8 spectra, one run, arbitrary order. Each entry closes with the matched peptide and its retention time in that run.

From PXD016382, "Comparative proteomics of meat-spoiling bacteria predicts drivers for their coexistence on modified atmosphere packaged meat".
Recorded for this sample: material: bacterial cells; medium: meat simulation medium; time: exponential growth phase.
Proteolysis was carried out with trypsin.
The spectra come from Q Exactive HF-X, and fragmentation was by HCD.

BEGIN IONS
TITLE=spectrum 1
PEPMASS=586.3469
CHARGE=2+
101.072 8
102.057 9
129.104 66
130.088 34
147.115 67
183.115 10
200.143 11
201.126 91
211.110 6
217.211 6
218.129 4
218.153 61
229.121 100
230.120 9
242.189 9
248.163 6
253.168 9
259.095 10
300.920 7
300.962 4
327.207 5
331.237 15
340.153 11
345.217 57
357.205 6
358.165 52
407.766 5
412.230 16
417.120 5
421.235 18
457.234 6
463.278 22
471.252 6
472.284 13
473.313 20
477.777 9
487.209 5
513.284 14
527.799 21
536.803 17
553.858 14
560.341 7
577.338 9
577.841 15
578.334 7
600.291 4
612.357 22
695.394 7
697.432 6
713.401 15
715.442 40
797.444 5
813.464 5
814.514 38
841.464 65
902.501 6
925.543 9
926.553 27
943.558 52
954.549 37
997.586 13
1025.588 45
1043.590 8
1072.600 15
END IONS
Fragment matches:
- Q immonium, 101.072
- E immonium, 102.057
- y1-H2O, 129.104
- y1-NH3, 130.088
- y1, 147.115
- y2-H2O, 200.143
- y2-NH3, 201.126
- y2, 218.153
- b2-NH3, 253.168
- y3, 331.237
- b6++, 357.205
- b7-H2O++, 412.230
- b7++, 421.235
- b8++, 477.777
- b4, 513.284
- y5, 560.341
- p-NH3++, 577.841
- b5, 612.357
- b6-H2O, 695.394
- b6, 713.401
- a7, 813.464
- b7, 841.464
- y8, 902.501
- a8, 926.553
- b8, 954.549
- a9, 997.586
- b9, 1025.588
What it could be:
1. IRNEVTQLAK (highly likely)
Further peaks fit a co-eluting peptide: VEEVELKPTK, charge 2, m/z 586.34; its peaks: b2 229.121, y2 248.163, y3 345.217, b3 358.165, b4 457.234, y4 473.313, y6 715.442, y7 814.514, y8 943.558, y9 1072.600
RT: 31.6 min

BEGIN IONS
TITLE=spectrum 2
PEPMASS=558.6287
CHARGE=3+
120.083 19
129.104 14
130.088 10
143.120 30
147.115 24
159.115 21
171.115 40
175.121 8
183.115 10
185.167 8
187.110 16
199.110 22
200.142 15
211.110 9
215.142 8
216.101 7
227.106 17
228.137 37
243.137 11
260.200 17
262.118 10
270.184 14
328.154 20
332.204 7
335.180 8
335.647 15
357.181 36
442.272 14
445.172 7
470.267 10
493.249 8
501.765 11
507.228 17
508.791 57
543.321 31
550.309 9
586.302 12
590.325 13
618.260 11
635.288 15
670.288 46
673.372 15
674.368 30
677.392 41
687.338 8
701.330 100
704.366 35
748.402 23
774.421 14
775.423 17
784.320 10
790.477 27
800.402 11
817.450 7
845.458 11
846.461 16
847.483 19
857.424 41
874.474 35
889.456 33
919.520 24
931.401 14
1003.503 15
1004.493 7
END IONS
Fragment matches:
- b2-NH3++, 120.083
- y1-H2O, 129.104
- y1-NH3, 130.088
- y1, 147.115
- y2, 260.200
- internal-VGL, 270.184
- internal-NNTD, 445.172
- b5, 586.302
- y5, 590.325
- y6-NH3, 687.338
- b6, 701.330
- y6, 704.366
- b7, 800.402
- y7, 817.450
- b8, 857.424
- y8, 874.474
What it could be:
1. RVNTDDVGLNNTDIK (almost certain)
Further peaks fit a co-eluting peptide: INSQMPLADK, charge 2, m/z 558.80; its peaks: b2 228.137, y5 543.321, y6 674.368, y8 889.456, y9 1003.503
RT: 36.0 min

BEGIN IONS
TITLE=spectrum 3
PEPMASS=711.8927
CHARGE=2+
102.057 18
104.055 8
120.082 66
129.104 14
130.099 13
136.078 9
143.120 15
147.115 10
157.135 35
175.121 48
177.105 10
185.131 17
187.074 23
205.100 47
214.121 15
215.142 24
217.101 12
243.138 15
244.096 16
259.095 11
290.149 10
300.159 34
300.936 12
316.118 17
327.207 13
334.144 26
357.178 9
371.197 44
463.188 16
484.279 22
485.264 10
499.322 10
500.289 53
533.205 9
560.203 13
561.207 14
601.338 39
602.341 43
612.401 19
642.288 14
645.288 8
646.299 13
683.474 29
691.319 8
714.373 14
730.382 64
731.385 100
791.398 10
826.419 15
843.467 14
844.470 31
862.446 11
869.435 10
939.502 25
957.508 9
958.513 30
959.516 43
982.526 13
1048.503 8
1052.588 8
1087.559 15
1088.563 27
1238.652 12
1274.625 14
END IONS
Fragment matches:
- E immonium, 102.057
- a2, 157.135
- b2, 185.131
- b3, 300.159
- b4, 371.197
- b5, 484.279
- y5, 642.288
- y7, 826.419
- y8, 939.502
- y9, 1052.588
- y11, 1238.652
What it could be:
1. AIDAILIAHEKND (almost certain)
Further peaks fit a co-eluting peptide: FGEENIETPIDR, charge 2, m/z 710.35; its peaks: y1 175.121, b2 205.100, y2 290.149, b3 334.144, b4 463.188, y4 500.289, y5 601.338, y6 730.382, y7 843.467, y8 957.508
RT: 44.1 min

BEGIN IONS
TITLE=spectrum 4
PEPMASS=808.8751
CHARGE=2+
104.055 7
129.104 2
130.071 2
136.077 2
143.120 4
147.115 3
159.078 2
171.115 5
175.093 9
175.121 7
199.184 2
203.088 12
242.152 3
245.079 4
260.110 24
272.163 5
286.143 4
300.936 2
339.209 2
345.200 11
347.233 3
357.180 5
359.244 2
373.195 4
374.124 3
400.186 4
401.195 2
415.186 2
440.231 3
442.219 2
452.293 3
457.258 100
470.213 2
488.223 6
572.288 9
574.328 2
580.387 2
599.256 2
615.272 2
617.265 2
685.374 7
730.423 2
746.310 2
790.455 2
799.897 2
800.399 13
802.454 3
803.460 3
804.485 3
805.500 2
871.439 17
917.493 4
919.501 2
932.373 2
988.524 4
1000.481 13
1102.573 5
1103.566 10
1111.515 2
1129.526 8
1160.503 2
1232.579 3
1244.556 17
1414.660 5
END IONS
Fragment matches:
- M immonium, 104.055
- internal-GL-CO, 143.120
- internal-GL, 171.115
- a2, 175.093
- y1, 175.121
- b2, 203.088
- internal-AGL, 242.152
- internal-DE, 245.079
- b3, 260.110
- internal-GLD, 286.143
- a4, 345.200
- internal-AGLD, 357.180
- b4, 373.195
- internal-DEE, 374.124
- internal-GLDE, 415.186
- y4-NH3, 440.231
- y4, 457.258
- b5-H2O, 470.213
- b5, 488.223
- y5, 572.288
- b6-H2O, 599.256
- b6, 617.265
- y6, 685.374
- b7, 746.310
- y7, 800.399
- y8, 871.439
- b9, 932.373
- y9, 1000.481
- y10-H2O, 1111.515
- y10, 1129.526
- b11, 1160.503
- y11, 1244.556
- y13, 1414.660
What it could be:
1. MAGLDEEADLDPGQR (almost certain)
Further peaks fit a co-eluting peptide: SAIIEDEEGVVEQAK, charge 2, m/z 808.91; its peaks: y1 147.115, b2 159.078, b3 272.163, y5 574.328, y7 730.423, y11 1232.579
RT: 44.0 min

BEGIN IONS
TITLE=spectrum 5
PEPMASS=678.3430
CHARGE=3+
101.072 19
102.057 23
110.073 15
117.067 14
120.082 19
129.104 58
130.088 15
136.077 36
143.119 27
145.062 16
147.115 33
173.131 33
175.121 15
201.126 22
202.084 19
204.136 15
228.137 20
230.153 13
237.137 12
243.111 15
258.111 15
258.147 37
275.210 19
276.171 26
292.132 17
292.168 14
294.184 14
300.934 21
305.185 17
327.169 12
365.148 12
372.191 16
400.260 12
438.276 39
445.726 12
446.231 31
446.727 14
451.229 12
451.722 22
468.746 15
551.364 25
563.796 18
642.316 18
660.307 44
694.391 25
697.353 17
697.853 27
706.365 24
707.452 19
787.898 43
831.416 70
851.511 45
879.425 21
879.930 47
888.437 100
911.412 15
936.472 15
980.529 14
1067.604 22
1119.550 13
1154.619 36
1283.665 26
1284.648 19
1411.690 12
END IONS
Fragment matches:
- Q immonium, 101.072
- E immonium, 102.057
- a2, 117.067
- y1-H2O, 129.104
- y1-NH3, 130.088
- Y immonium, 136.077
- b2, 145.062
- y1, 147.115
- internal-NS, 202.084
- internal-IN, 228.137
- a3, 230.153
- internal-QE, 258.111
- b3, 258.147
- y2, 275.210
- internal-YQ, 292.132
- internal-YK, 292.168
- internal-NSY, 365.148
- b4, 372.191
- y3, 438.276
- y4, 551.364
- y13-H2O++, 697.353
- y13-NH3++, 697.853
- y13++, 706.365
- y6, 707.452
- y14++, 787.898
- y15++, 831.416
- y8, 851.511
- y16-H2O++, 879.425
- y16-NH3++, 879.930
- y16++, 888.437
- y17-NH3++, 936.472
- y11, 1154.619
- y12, 1283.665
What it could be:
1. SGINSYQESSEGSGVIYKK (almost certain)
RT: 35.6 min

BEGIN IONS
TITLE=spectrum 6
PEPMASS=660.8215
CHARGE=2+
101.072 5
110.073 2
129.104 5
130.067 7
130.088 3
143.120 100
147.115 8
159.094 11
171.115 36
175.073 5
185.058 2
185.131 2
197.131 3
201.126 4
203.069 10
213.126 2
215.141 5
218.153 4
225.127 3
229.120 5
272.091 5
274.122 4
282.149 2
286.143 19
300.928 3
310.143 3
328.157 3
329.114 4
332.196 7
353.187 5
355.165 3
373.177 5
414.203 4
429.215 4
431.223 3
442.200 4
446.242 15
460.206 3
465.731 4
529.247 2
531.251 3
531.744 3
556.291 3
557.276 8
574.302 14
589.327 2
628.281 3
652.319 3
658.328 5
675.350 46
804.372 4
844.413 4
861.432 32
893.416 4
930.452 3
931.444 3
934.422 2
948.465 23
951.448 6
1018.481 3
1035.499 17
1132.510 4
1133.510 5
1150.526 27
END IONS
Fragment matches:
- Q immonium, 101.072
- y1-H2O, 129.104
- y1-NH3, 130.088
- a2, 143.120
- y1, 147.115
- W immonium, 159.094
- b2, 171.115
- internal-SS, 175.073
- internal-DS-H2O, 185.058
- y2-NH3, 201.126
- internal-DS, 203.069
- y2, 218.153
- internal-ID, 229.120
- internal-SW, 274.122
- b3, 286.143
- y3, 332.196
- b4-H2O, 355.165
- b4, 373.177
- y4-NH3, 429.215
- y7++, 431.223
- b5-H2O, 442.200
- y4, 446.242
- b5, 460.206
- y8-H2O++, 465.731
- y5-NH3, 557.276
- y5, 574.302
- b6-H2O, 628.281
- y6-NH3, 658.328
- y6, 675.350
- y7-NH3, 844.413
- y7, 861.432
- y8-H2O, 930.452
- y8-NH3, 931.444
- y8, 948.465
- y9, 1035.499
- y10-H2O, 1132.510
- y10-NH3, 1133.510
- y10, 1150.526
What it could be:
1. GIDSSWTQNNAK (almost certain)
RT: 35.1 min

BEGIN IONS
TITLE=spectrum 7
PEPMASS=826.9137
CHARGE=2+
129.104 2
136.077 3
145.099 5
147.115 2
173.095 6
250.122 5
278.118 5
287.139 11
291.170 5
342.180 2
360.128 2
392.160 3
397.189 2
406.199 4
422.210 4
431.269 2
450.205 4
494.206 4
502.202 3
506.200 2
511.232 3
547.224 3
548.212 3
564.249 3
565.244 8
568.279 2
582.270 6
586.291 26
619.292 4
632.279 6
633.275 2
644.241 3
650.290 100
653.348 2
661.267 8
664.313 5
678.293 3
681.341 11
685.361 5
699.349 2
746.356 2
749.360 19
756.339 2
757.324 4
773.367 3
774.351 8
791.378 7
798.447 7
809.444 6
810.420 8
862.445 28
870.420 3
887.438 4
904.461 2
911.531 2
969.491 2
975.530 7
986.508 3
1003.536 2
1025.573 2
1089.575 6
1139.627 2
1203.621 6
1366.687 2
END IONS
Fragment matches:
- y1-H2O, 129.104
- Y immonium, 136.077
- a2, 145.099
- y1, 147.115
- b2, 173.095
- internal-NY-CO, 250.122
- internal-NY, 278.118
- b3, 287.139
- y3, 291.170
- internal-NNI, 342.180
- internal-PM(ox)D, 360.128
- internal-NYN, 392.160
- y4, 406.199
- a4, 422.210
- b4, 450.205
- b5-NH3, 547.224
- b5, 564.249
- y6-CH4SO, 586.291
- y6-H2O, 632.279
- y6, 650.290
- b6-NH3, 661.267
- b6, 678.293
- y7-CH4SO, 685.361
- y7, 749.360
- b7-H2O, 773.367
- b7-NH3, 774.351
- b7, 791.378
- y8-CH4SO, 798.447
- y8, 862.445
- b8-NH3, 887.438
- b8, 904.461
- y9-CH4SO, 911.531
- y9, 975.530
- b9-NH3, 986.508
- b9, 1003.536
- y10-CH4SO, 1025.573
- y10, 1089.575
- y11-CH4SO, 1139.627
- y11, 1203.621
- y12, 1366.687
What it could be:
1. TANYNNILVPM(ox)DGSK (almost certain)
RT: 43.3 min

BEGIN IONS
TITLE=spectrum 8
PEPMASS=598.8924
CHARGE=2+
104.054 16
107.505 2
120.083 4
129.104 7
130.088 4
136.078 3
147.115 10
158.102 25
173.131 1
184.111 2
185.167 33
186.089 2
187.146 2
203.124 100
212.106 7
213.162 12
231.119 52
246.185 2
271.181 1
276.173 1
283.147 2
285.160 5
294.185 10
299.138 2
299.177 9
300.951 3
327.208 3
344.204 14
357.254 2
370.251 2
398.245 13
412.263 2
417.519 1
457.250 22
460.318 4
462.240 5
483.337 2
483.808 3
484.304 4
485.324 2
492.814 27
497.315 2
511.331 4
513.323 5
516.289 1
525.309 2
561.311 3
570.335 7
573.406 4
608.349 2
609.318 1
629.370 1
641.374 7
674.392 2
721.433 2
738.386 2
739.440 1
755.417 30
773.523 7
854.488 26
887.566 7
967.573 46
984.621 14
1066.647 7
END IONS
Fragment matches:
- y1-H2O, 129.104
- y1-NH3, 130.088
- y1, 147.115
- a2, 185.167
- b2, 213.162
- y2, 246.185
- internal-PNS, 299.138
- y4, 460.318
- y9-H2O++, 483.808
- y9-NH3++, 484.304
- y9++, 492.814
- internal-PNSLI, 525.309
- y5, 573.406
- y7, 773.523
- y8, 887.566
- y9, 984.621
What it could be:
1. LVPNSLITLVK (almost certain)
RT: 56.5 min